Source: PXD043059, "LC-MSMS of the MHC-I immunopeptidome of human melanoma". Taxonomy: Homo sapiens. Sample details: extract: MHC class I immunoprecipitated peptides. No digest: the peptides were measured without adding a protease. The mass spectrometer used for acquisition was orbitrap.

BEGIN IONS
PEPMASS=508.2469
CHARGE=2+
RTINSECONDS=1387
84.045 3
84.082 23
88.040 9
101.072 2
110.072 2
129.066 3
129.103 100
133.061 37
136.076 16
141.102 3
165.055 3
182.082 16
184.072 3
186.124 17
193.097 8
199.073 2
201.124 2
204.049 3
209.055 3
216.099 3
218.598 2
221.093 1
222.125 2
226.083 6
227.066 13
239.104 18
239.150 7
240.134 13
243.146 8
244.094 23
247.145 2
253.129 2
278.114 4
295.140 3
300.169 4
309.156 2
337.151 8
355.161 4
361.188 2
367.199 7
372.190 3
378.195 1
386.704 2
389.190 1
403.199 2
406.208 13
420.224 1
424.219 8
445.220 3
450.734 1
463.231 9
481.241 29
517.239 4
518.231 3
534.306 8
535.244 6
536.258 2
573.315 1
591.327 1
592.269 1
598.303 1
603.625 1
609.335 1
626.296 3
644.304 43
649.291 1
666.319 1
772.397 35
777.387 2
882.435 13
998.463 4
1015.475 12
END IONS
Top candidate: DQKYGGKGY (prob. 99%)
Precursor error: +2.2 ppm | Taxon: Homo sapiens | Precursor neutral mass: 1014.479 Da | Residues the ladder does not order: none
Annotated peaks: [(84.045, "immonium Q-NH3"), (84.082, "immonium K-NH3"), (88.040, "a1"), (101.072, "immonium Q"), (136.076, "immonium Y"), (182.082, "y1"), (186.124, "internal GK"), (216.099, "a2"), (221.093, "y2-H2O"), (226.083, "b2-H2O"), (227.066, "b2-NH3"), (239.104, "y2"), (243.146, "internal GGK"), (244.094, "b2"), (278.114, "internal YGG"), (300.169, "internal GGKG"), (355.161, "b3-NH3"), (367.199, "y3"), (372.190, "b3"), (378.195, "y7-NH3(2+)"), (386.704, "y7(2+)"), (406.208, "y4-H2O"), (420.224, "internal QKY"), (424.219, "y4"), (450.734, "y8(2+)"), (481.241, "y5"), (517.239, "b4-H2O"), (518.231, "b4-NH3"), (535.244, "b4"), (592.269, "b5"), (644.304, "y6"), (649.291, "b6"), (772.397, "y7"), (777.387, "b7")]